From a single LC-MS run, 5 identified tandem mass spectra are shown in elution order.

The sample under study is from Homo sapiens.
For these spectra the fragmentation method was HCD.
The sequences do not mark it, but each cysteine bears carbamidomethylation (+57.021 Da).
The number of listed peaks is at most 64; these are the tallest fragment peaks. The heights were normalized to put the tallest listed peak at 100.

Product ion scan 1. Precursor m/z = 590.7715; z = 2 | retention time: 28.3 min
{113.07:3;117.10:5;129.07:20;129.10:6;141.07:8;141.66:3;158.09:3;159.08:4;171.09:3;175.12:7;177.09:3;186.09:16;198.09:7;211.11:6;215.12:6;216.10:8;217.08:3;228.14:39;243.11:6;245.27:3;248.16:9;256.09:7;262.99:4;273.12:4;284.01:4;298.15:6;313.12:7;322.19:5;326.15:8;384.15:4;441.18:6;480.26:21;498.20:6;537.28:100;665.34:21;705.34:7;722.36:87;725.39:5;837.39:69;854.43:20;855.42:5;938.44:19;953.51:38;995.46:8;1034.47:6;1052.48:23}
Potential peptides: {"GAGGTDGQGGTFR": "99%"}
Explained intensity: 72%; Taxon: Homo sapiens; Neutral mass: 1179.528 Da
What each peak is:
{113.07:3 = ?;117.10:5 = ?;129.07:20 = b(2);129.10:6 = ?;141.07:8 = int(GT-H2O);141.66:3 = ?;158.09:3 = a(3);159.08:4 = int(GT);171.09:3 = ?;175.12:7 = y(1);177.09:3 = ?;186.09:16 = b(3);198.09:7 = int(GGT-H2O);211.11:6 = ?;215.12:6 = a(4);216.10:8 = int(GGT);217.08:3 = int(TD);228.14:39 = ?;243.11:6 = b(4);245.27:3 = ?;248.16:9 = ?;256.09:7 = ?;262.99:4 = ?;273.12:4 = ?;284.01:4 = ?;298.15:6 = ?;313.12:7 = ?;322.19:5 = y(2);326.15:8 = b(5)-H2O;384.15:4 = ?;441.18:6 = b(6)-H2O;480.26:21 = y(4);498.20:6 = b(7)-H2O;537.28:100 = y(5);665.34:21 = y(6);705.34:7 = y(7)-NH3;722.36:87 = y(7);725.39:5 = ?;837.39:69 = y(8);854.43:20 = ?;855.42:5 = ?;938.44:19 = y(9);953.51:38 = ?;995.46:8 = y(10);1034.47:6 = y(11)-H2O;1052.48:23 = y(11)}

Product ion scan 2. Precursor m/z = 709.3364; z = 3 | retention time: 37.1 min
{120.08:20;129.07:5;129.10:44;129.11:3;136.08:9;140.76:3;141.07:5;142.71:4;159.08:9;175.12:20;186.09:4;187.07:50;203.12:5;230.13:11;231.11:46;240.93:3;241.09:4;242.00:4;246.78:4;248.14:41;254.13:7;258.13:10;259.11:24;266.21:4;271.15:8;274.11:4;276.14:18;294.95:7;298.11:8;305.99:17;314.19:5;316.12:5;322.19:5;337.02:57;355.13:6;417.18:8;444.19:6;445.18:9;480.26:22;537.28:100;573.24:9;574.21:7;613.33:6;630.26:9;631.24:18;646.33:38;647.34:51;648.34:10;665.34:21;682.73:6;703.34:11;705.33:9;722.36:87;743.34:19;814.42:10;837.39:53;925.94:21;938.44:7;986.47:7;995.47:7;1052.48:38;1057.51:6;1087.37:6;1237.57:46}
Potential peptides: {"QFGEEGLKGGAGGTDGQGGTFR": "99%"}
Explained intensity: 67%; Taxon: Homo sapiens; Neutral mass: 2124.987 Da
What each peak is:
{120.08:20 = immonium F;129.07:5 = int(GA);129.10:44 = ?;129.11:3 = ?;136.08:9 = ?;140.76:3 = ?;141.07:5 = int(GT-H2O);142.71:4 = ?;159.08:9 = int(GT);175.12:20 = y(1);186.09:4 = int(GQ);187.07:50 = int(GE);203.12:5 = y(3)-H2O++;230.13:11 = ?;231.11:46 = ?;240.93:3 = ?;241.09:4 = ?;242.00:4 = ?;246.78:4 = ?;248.14:41 = a(2);254.13:7 = ?;258.13:10 = b(2)-H2O;259.11:24 = b(2)-NH3;266.21:4 = ?;271.15:8 = ?;274.11:4 = int(GTD);276.14:18 = b(2);294.95:7 = ?;298.11:8 = int(GEE-H2O);305.99:17 = ?;314.19:5 = int(KGGA);316.12:5 = int(GEE);322.19:5 = y(2);337.02:57 = ?;355.13:6 = ?;417.18:8 = ?;444.19:6 = b(4)-H2O;445.18:9 = b(4)-NH3;480.26:22 = y(4);537.28:100 = y(5);573.24:9 = b(5)-H2O;574.21:7 = b(5)-NH3;613.33:6 = ?;630.26:9 = b(6)-H2O;631.24:18 = b(6)-NH3;646.33:38 = ?;647.34:51 = ?;648.34:10 = ?;665.34:21 = y(6);682.73:6 = ?;703.34:11 = precursor-H2O+++;705.33:9 = y(7)-NH3;722.36:87 = y(7);743.34:19 = b(7)-H2O;814.42:10 = ?;837.39:53 = y(8);925.94:21 = y(20)++;938.44:7 = y(9);986.47:7 = b(10)-NH3;995.47:7 = y(10);1052.48:38 = y(11);1057.51:6 = b(11)-NH3;1087.37:6 = ?;1237.57:46 = y(14)}

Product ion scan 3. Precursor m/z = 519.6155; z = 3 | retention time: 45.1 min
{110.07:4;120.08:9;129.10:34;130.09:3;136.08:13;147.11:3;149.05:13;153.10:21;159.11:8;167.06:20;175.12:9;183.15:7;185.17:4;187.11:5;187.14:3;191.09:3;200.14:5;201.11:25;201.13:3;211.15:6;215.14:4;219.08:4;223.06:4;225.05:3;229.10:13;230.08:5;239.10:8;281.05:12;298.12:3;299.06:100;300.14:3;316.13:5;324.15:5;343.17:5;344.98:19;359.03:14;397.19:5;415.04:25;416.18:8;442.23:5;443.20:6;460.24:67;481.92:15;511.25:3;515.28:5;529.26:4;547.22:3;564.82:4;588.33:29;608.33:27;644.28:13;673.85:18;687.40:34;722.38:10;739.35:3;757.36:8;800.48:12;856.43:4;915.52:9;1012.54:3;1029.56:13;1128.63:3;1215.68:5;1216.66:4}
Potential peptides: {"IPMSVNDIVKPGMR": "99%"}
Explained intensity: 43%; Taxon: Homo sapiens; Neutral mass: 1555.825 Da
What each peak is:
{110.07:4 = ?;120.08:9 = ?;129.10:34 = ?;130.09:3 = ?;136.08:13 = ?;147.11:3 = ?;149.05:13 = ?;153.10:21 = ?;159.11:8 = ?;167.06:20 = ?;175.12:9 = y(1);183.15:7 = a(2);185.17:4 = ?;187.11:5 = ?;187.14:3 = ?;191.09:3 = ?;200.14:5 = ?;201.11:25 = ?;201.13:3 = ?;211.15:6 = b(2);215.14:4 = ?;219.08:4 = ?;223.06:4 = ?;225.05:3 = ?;229.10:13 = ?;230.08:5 = ?;239.10:8 = ?;281.05:12 = ?;298.12:3 = int(PMS-H2O);299.06:100 = ?;300.14:3 = ?;316.13:5 = int(PMS);324.15:5 = ?;343.17:5 = int(NDI);344.98:19 = ?;359.03:14 = ?;397.19:5 = ?;415.04:25 = ?;416.18:8 = int(SVND);442.23:5 = int(VNDI);443.20:6 = ?;460.24:67 = y(4);481.92:15 = y(13)+++;511.25:3 = ?;515.28:5 = y(9)++;529.26:4 = ?;547.22:3 = ?;564.82:4 = y(10)++;588.33:29 = y(5);608.33:27 = y(11)++;644.28:13 = int(PMSVND);673.85:18 = y(12)++;687.40:34 = y(6);722.38:10 = y(13)++;739.35:3 = b(7)-H2O;757.36:8 = b(7);800.48:12 = y(7);856.43:4 = ?;915.52:9 = y(8);1012.54:3 = y(9)-NH3;1029.56:13 = y(9);1128.63:3 = y(10);1215.68:5 = ?;1216.66:4 = ?}

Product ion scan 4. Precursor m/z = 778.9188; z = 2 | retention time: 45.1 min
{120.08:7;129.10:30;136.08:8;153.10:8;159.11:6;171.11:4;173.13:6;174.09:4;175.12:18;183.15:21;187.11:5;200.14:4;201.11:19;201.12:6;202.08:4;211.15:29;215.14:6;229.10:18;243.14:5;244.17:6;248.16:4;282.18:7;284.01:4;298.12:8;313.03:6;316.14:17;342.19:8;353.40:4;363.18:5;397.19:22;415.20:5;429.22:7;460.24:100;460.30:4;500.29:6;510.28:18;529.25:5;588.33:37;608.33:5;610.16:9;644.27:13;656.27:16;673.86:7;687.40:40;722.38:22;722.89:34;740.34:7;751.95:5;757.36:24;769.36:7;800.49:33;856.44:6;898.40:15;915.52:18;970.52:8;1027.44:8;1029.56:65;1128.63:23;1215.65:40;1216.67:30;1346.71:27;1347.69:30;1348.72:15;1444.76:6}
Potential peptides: {"IPMSVNDIVKPGMR": "99%"}
Explained intensity: 69%; Taxon: Homo sapiens; Neutral mass: 1555.823 Da
What each peak is:
{120.08:7 = ?;129.10:30 = ?;136.08:8 = ?;153.10:8 = ?;159.11:6 = int(SV-CO);171.11:4 = ?;173.13:6 = ?;174.09:4 = ?;175.12:18 = y(1);183.15:21 = a(2);187.11:5 = int(SV);200.14:4 = ?;201.11:19 = int(PM-CO);201.12:6 = ?;202.08:4 = ?;211.15:29 = b(2);215.14:6 = ?;229.10:18 = int(PM);243.14:5 = ?;244.17:6 = ?;248.16:4 = ?;282.18:7 = ?;284.01:4 = ?;298.12:8 = int(PMS-H2O);313.03:6 = ?;316.14:17 = int(PMS);342.19:8 = b(3);353.40:4 = ?;363.18:5 = y(3);397.19:22 = ?;415.20:5 = int(PMSV);429.22:7 = b(4);460.24:100 = y(4);460.30:4 = ?;500.29:6 = ?;510.28:18 = b(5)-H2O;529.25:5 = int(PMSVN);588.33:37 = y(5);608.33:5 = y(11)++;610.16:9 = ?;644.27:13 = int(PMSVND);656.27:16 = ?;673.86:7 = y(12)++;687.40:40 = y(6);722.38:22 = y(13)++;722.89:34 = y(13)++ iso1;740.34:7 = b(7)-NH3;751.95:5 = ?;757.36:24 = b(7);769.36:7 = ?;800.49:33 = y(7);856.44:6 = ?;898.40:15 = ?;915.52:18 = y(8);970.52:8 = ?;1027.44:8 = ?;1029.56:65 = y(9);1128.63:23 = y(10);1215.65:40 = y(11);1216.67:30 = ?;1346.71:27 = y(12);1347.69:30 = ?;1348.72:15 = ?;1444.76:6 = ?}

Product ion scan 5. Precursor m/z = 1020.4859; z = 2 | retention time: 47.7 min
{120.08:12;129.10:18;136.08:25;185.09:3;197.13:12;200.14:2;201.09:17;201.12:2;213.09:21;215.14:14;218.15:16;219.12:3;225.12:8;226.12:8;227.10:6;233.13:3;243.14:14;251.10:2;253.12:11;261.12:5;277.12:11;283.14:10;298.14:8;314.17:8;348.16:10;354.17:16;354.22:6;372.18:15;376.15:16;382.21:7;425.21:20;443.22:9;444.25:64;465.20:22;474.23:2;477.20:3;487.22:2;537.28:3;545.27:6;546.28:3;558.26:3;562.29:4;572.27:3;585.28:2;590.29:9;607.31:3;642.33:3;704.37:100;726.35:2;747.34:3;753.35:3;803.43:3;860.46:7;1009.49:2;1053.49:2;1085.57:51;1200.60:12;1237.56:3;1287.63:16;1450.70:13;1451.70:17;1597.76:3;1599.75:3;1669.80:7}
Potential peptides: {"ELEAFYSDPQGVPYPEAK": "99%"}
Explained intensity: 85%; Taxon: Homo sapiens; Neutral mass: 2038.957 Da
What each peak is:
{120.08:12 = immonium F;129.10:18 = y(1)-H2O;136.08:25 = immonium Y;185.09:3 = int(DP-CO);197.13:12 = int(VP);200.14:2 = y(2)-H2O;201.09:17 = int(EA);201.12:2 = y(2)-NH3;213.09:21 = int(DP);215.14:14 = a(2);218.15:16 = y(2);219.12:3 = int(AF);225.12:8 = b(2)-H2O;226.12:8 = int(PQ);227.10:6 = int(PE);233.13:3 = int(PY-CO);243.14:14 = b(2);251.10:2 = int(YS);253.12:11 = ?;261.12:5 = int(PY);277.12:11 = ?;283.14:10 = int(PQG);298.14:8 = int(PEA);314.17:8 = int(LEA);348.16:10 = int(EAF);354.17:16 = b(3)-H2O;354.22:6 = ?;372.18:15 = b(3);376.15:16 = ?;382.21:7 = int(PQGV);425.21:20 = b(4)-H2O;443.22:9 = b(4);444.25:64 = y(4);465.20:22 = ?;474.23:2 = ?;477.20:3 = ?;487.22:2 = ?;537.28:3 = ?;545.27:6 = ?;546.28:3 = ?;558.26:3 = int(PYPEA);562.29:4 = a(5);572.27:3 = b(5)-H2O;585.28:2 = ?;590.29:9 = b(5);607.31:3 = y(5);642.33:3 = int(PQGVPY);704.37:100 = y(6);726.35:2 = ?;747.34:3 = ?;753.35:3 = b(6);803.43:3 = y(7);860.46:7 = y(8);1009.49:2 = ?;1053.49:2 = ?;1085.57:51 = y(10);1200.60:12 = y(11);1237.56:3 = ?;1287.63:16 = y(12);1450.70:13 = y(13);1451.70:17 = y(13) iso1;1597.76:3 = y(14);1599.75:3 = ?;1669.80:7 = ?}